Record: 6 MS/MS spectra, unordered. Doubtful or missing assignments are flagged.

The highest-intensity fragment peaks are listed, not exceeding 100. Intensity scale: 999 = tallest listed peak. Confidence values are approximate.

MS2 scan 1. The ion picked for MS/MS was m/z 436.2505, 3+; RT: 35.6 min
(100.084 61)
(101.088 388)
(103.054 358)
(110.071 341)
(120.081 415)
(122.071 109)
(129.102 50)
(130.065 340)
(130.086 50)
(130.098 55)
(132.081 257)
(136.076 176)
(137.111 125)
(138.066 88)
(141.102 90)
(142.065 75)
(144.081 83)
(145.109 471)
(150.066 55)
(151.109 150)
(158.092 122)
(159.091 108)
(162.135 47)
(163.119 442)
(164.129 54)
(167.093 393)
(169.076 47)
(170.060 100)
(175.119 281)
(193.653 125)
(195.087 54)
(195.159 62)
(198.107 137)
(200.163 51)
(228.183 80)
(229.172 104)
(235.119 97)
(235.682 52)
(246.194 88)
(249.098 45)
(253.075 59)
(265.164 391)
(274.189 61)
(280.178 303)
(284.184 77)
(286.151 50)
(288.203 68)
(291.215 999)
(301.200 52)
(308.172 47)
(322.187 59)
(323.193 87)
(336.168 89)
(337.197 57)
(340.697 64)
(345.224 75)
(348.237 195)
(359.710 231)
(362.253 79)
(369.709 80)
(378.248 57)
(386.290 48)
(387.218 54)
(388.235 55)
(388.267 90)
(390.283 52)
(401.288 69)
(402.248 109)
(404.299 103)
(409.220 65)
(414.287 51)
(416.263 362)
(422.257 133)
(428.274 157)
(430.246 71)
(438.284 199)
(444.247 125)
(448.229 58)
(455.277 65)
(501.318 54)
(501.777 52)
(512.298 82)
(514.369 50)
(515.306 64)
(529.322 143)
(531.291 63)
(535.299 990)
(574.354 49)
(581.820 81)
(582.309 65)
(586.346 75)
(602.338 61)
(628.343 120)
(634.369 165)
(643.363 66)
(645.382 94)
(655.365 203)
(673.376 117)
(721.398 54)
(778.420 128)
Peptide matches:
- (+144.10)-RLDGSVD(-18.01)FK(+144.10), 90%
Peak annotations: y1 291.215, y3 535.299, tag ion 145.109, immonium F 120.081, b3++ 265.164, b5-H2O 655.365, y2 438.284, y4 634.369, b1++ 151.109, b3 529.322, y6 778.420, b5 673.376, a5 645.382, b3-NH3 512.298, b4 586.346, prec-H2O+++ 430.246, y1-NH3 274.189, b5++ 337.197, y5 721.398

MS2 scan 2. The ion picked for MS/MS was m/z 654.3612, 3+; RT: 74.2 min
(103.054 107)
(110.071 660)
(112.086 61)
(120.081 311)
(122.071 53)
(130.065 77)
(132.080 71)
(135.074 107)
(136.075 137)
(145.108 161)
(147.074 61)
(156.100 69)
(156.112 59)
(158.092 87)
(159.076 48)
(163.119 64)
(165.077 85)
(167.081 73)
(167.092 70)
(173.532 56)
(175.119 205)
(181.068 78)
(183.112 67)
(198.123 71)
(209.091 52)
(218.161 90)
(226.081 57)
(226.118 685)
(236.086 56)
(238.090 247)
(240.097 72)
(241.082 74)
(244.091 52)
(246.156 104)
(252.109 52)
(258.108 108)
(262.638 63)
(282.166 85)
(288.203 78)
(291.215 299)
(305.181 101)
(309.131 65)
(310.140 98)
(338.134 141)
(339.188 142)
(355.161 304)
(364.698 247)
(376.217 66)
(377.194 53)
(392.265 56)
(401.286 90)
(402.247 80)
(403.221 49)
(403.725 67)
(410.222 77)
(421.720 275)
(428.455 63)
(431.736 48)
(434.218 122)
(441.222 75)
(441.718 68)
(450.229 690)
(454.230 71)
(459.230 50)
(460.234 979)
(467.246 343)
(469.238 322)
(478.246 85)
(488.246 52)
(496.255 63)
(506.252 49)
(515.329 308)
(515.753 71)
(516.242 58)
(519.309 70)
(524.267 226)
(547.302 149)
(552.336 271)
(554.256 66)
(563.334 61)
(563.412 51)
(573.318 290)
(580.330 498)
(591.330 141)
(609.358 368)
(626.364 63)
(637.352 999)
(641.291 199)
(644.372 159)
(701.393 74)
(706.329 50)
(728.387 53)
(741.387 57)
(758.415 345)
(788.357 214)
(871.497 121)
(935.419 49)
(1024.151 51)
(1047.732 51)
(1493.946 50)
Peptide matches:
- (+144.10)-H(+57.02)QGLPQEVLNENLLR, 75%
- another sequence or form, 25%
Peak annotations: b4 637.352, immonium H 110.071, a4 609.358, y6 758.415, b2 467.246, y4 515.329, int(PQE) 355.161, b3 524.267, y1 175.119, tag ion 145.108, y5 644.372, b1 339.188, y7 871.497, y3 401.286, y1-NH3 158.092, y2 288.203, int(PQEV) 454.230, y5-H2O 626.364, b3++ 262.638, b7++ 496.255, immonium R-NH3 112.086, y6-NH3 741.387, b3-H2O 506.252, b6++ 431.736

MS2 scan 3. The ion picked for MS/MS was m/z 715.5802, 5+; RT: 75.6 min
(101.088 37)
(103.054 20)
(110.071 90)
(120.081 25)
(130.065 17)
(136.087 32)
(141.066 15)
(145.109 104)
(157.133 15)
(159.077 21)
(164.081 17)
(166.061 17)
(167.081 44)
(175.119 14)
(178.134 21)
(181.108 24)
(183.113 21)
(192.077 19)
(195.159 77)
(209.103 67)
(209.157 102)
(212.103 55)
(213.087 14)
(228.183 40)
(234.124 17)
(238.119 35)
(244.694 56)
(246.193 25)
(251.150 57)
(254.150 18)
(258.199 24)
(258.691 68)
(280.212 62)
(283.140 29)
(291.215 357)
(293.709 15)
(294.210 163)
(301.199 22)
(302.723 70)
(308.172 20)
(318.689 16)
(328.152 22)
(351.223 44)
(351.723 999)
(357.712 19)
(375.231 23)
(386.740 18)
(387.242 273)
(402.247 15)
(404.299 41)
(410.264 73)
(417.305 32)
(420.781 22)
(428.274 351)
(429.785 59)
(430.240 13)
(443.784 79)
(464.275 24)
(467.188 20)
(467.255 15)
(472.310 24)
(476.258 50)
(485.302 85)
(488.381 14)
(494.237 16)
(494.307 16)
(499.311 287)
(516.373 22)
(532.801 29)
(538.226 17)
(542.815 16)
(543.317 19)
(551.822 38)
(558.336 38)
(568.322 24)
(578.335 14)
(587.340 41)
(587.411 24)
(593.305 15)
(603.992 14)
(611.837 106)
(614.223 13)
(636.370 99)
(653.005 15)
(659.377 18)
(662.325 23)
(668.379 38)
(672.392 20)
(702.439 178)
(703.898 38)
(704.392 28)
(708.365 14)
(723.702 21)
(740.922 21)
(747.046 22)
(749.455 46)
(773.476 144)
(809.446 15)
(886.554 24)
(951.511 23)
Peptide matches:
- (+144.10)-K(+144.10)VADALTN(+0.98)AVAHVDDM(+15.99)PNALSALSDLHAHK(+144.10), 90%
- (+144.10)-K(+144.10)VADALTN(+0.98)AVAHVDDMP(+15.99)NALSALSDLHAHK(+144.10), 5%
Peak annotations under the best match: b4++ 351.723, y1 291.215, y2 428.274, y3 499.311, b5++ 387.242, b4 702.439, b3++ 294.210, b5 773.476, y10++ 611.837, tag ion 145.109, b1++ 209.157, y4 636.370, immonium H 110.071, b7-H2O++ 485.302, b6++ 443.784, y2-H2O 410.264, b2++ 258.691, int(AH) 209.103, int(LH) 251.150, int(PN) 212.103, y7++ 476.258, y5 749.455, b9++ 587.340, y12++ 703.898, y11++ 668.379, b8++ 551.822, b1 417.305, y8++ 532.801, int(PNA) 283.140, y9++ 568.322, b3 587.411, int(AH-CO) 181.108, b6 886.554, y5++ 375.231, y7 951.511, b2 516.373, b19+++ 747.046, b12++ 740.922, int(SA) 159.077, int(HVDD) 467.188, b11++ 672.392, int(VAH) 308.172, b8-H2O++ isotope 543.317, y11-H2O++ 659.377, y4++ 318.689, b7++ 494.307, b8-H2O++ 542.815, int(SA-H2O) 141.066, y14++ 809.446, b16+++ 653.005, y7-H2O++ 467.255, b9-H2O++ 578.335, a2 488.381, b15+++ 603.992

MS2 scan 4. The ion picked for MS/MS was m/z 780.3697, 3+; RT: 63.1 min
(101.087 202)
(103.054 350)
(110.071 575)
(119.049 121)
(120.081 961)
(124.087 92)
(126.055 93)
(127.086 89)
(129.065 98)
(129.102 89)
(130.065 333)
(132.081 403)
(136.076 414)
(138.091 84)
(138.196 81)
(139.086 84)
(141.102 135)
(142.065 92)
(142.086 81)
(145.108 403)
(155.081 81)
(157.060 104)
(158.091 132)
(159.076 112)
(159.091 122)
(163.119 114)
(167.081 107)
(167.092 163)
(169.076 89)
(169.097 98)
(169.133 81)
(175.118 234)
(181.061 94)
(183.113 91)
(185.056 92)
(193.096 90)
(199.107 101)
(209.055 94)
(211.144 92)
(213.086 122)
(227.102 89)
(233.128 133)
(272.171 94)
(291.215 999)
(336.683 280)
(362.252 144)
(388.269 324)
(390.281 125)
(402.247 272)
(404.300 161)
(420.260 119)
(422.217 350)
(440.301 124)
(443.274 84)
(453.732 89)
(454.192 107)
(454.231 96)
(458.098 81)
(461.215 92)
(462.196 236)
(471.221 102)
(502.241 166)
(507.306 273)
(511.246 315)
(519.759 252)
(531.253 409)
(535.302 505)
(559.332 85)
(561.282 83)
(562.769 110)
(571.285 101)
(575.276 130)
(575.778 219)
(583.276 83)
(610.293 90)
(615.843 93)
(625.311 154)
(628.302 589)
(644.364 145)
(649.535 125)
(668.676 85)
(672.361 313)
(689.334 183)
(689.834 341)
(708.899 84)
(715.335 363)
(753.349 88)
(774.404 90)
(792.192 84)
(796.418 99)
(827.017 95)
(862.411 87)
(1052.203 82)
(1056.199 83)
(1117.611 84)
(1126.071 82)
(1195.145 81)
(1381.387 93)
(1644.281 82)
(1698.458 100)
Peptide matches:
- (+144.10)-YGGLHFSDQVEVFSPPGSDR as its M+1 isotope, 45%
- (+144.10)-YGGLHFSDQ(+0.98)VEVFSPPGSDR, 35%
- another sequence or form, 20%
Peak annotations under the best match: immonium F 120.081, y6 628.302, immonium H 110.071, b4 535.302, immonium Y 136.076, y5 531.253, tag ion 145.108, y7 715.335, b3 422.217, b11++ isotope 689.834, b8++ 511.246, b5 672.361, b5++ 336.683, a4 507.306, y1 175.118, b9++ isotope 575.778, b11++ 689.334, b8-H2O++ 502.241, a5 644.364, y1-NH3 158.091, b9++ 575.276, int(PPGSD) 454.192, b7++ isotope 454.231, y6-H2O 610.293, b7++ 453.732, y8 862.411

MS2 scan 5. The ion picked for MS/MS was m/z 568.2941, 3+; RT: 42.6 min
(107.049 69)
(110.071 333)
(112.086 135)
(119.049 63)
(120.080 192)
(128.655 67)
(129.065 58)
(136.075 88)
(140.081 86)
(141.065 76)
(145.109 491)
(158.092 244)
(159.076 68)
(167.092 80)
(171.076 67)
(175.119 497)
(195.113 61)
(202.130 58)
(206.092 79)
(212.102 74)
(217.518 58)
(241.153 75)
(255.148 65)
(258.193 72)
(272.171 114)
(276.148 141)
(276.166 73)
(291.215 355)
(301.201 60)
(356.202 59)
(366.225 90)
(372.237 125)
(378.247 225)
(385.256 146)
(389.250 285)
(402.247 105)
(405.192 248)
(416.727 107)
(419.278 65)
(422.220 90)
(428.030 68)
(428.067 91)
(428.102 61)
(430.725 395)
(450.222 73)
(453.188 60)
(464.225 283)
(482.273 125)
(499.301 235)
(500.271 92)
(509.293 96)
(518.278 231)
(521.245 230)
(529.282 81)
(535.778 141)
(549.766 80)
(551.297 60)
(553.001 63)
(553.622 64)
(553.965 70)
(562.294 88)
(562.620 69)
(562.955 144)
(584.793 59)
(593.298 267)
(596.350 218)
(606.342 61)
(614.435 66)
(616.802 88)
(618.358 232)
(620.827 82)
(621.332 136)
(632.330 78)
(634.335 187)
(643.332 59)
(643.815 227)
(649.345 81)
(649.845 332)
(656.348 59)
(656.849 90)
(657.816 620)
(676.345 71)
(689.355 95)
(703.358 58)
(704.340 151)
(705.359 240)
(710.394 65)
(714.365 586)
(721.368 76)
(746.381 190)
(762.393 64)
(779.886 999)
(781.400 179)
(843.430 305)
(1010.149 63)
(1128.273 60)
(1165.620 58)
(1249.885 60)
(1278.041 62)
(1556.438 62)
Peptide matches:
- (+144.10)-MELE(+57.02)RPGGNEITR, 90%
Peak annotations: b10++ 657.816, b11++ 714.365, y1 175.119, tag ion 145.109, b5++ 430.725, y11++ 649.845, y8 843.430, y3 389.250, b9++ 593.298, b2 405.192, y1-NH3 158.092, b11-H2O++ 705.359, b3 518.278, y7 746.381, b4 704.340, b1 276.148, immonium R-NH3 112.086, y6 689.355, y9++ 500.271, y8++ 422.220, prec-H2O+++ 562.294, y5 632.330, int(PGG) 212.102, y2 276.166, a4 676.345, prec-NH3+++ 562.620, y10-NH3++ 584.793

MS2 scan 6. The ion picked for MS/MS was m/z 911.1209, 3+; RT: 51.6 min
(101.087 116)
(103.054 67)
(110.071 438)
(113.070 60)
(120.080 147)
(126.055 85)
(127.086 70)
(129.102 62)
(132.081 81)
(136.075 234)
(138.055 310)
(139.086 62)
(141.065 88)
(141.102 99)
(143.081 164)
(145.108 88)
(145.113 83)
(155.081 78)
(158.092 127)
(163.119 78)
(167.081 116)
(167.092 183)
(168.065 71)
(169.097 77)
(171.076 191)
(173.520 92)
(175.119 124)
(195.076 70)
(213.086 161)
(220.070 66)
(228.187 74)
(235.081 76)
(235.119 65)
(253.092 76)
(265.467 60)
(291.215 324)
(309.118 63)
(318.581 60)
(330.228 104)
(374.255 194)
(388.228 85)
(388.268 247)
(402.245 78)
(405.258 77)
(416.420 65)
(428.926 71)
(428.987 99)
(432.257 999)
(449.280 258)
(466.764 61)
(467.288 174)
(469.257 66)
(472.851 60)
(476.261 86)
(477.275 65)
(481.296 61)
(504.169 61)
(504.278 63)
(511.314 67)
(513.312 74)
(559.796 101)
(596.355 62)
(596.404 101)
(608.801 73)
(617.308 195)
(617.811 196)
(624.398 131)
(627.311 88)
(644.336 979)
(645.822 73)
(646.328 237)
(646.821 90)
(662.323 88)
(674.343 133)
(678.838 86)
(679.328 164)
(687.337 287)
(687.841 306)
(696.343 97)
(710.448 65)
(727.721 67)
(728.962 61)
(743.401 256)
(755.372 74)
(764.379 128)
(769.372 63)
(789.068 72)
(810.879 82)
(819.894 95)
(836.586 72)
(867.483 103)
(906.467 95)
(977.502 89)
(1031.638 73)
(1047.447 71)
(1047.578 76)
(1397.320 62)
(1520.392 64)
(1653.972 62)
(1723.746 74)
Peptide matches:
- (+144.10)-KTHIQDNHDGTYTVAYVPDVTGR, 80%
- K(+144.10)THIQDNHDGTYTVAYVPDVTGR, 20%
Peak annotations under the best match: y4 432.257, y6 644.336, immonium H 110.071, b11-H2O++ isotope 687.841, b11-H2O++ 687.337, y7 743.401, immonium Y 136.075, b9++ isotope 617.811, b9++ 617.308, b2 374.255, int(PD) 213.086, b4 624.398, y1-NH3 158.092, y1 175.119, b6 867.483, a4 596.404, b8++ 559.796, b11++ 696.343, b13-NH3++ 819.894, y8 906.467, y9 977.502, tag ion 145.108, y6-NH3 627.311, int(HD) 253.092, b10++ 645.822, b9-NH3++ 608.801, b3 511.314, b12-NH3++ 769.372

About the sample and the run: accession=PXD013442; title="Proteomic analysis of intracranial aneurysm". The origin of the sample is Homo sapiens. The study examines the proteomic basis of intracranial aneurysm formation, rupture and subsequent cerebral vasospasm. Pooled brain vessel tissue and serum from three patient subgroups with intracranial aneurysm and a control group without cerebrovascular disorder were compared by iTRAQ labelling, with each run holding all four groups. Conditions of this sample: material: brain vessel tissue; groups in itraq mix: control and three intracranial aneurysm subgroups (pooled). The peptides come from proteins digested with trypsin. Mass spectrometer LTQ Orbitrap, fragmentation HCD.